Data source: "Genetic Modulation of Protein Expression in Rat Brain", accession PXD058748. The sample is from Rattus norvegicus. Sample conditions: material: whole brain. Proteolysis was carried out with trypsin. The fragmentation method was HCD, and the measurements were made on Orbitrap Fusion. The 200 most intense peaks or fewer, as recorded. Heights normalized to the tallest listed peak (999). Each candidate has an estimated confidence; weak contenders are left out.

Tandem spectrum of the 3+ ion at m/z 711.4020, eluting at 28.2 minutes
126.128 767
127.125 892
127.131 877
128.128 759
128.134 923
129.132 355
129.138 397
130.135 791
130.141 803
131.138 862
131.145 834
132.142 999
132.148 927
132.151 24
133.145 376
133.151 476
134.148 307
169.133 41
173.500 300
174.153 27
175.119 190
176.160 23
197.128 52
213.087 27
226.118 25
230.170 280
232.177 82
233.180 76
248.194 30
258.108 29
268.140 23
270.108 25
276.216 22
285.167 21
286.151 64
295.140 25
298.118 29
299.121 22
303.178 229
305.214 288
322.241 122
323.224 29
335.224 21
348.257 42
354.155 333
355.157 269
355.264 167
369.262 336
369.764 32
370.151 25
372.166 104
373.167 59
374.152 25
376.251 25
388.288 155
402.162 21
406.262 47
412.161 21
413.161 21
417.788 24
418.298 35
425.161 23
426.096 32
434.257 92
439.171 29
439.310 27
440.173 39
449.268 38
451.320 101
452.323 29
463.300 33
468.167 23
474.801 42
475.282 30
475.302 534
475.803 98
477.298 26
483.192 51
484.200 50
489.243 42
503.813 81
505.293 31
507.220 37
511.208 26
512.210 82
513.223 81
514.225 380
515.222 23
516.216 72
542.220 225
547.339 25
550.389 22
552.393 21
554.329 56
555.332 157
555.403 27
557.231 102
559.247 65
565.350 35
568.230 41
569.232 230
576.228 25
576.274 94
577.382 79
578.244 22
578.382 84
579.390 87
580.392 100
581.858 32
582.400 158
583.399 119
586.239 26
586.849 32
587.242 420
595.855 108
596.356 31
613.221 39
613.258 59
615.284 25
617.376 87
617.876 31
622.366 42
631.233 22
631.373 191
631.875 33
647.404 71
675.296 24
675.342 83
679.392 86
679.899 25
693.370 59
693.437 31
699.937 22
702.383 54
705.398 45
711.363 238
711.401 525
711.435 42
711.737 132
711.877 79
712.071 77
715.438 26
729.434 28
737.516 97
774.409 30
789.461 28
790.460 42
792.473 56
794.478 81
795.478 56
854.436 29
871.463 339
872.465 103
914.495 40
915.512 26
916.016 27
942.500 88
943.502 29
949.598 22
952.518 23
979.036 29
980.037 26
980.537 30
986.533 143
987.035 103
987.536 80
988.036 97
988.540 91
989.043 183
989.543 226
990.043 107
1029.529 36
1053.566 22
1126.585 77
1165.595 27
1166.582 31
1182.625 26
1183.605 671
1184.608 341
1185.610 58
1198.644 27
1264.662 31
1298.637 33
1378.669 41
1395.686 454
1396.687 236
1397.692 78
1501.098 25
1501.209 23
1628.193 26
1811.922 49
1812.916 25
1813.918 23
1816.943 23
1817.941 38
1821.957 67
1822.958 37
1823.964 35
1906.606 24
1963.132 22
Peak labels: 175.119 y1 +R, 303.178 y2 +Q, 489.243 y4 +GE, 576.274 y5 +S, 675.342 y6 +V, 774.409 y7 +V, 871.463 y8 +P, 942.500 y9 +A, 1029.529 y10 +S, 1126.585 y11 +P, 1183.605 y12 +G, 1298.637 y13 +D, 1395.686 y14 +P, 737.516 b1 +[+304.2071]-K[+304.2071], 369.262 b1(2+), 417.788 b2(2+) +P, 949.598 b3 +D, 475.302 b3(2+), 503.813 b4(2+) +G, 595.855 b6(2+) +PS, 631.373 b7(2+) +A, 729.434 b9(2+) +PV, 915.512 b13(2+), 285.167 y2-18, 286.151 y2-17, 559.247 y5-17, 854.436 y8-17, 1165.595 y12-18, 1166.582 y12-17, 1378.669 y14-17, 586.849 b6-18(2+), 622.366 b7-18(2+), 705.398 precursor-18(3+), 711.401 precursor(3+), 270.108 internal PDG, 402.162 internal SGEQ, 305.214 intact tag, 126.128 tag reporter, 127.125 tag reporter, 127.131 tag reporter, 128.128 tag reporter, 128.134 tag reporter, 129.132 tag reporter, 129.138 tag reporter, 130.135 tag reporter, 130.141 tag reporter, 131.138 tag reporter, 131.145 tag reporter, 132.142 tag reporter, 132.148 tag reporter, 132.151 tag reporter, 133.145 tag reporter, 133.151 tag reporter, 134.148 tag reporter, 369.764 b1(2+)+i, 475.803 b3(2+)+i, 596.356 b6(2+)+i, 631.875 b7(2+)+i, 711.737 precursor(3+)+i, 712.071 precursor(3+)+2i, 872.465 y8+i, 916.016 b13(2+)+i, 943.502 y9+i, 1184.608 y12+i, 1185.610 y12+2i, 1396.687 y14+i, 1397.692 y14+2i
Possible sequences:
- [+304.2071]-K[+304.2071]PDGPSAPVVSGEQR (99%)
Molecular formula: C80[13C]14H156N22[15N]4O29
Error: -1.9 ppm
Share of listed intensity explained: 66%
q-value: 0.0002
Protein's organism: Rattus norvegicus
Order taken from the database: G12-E13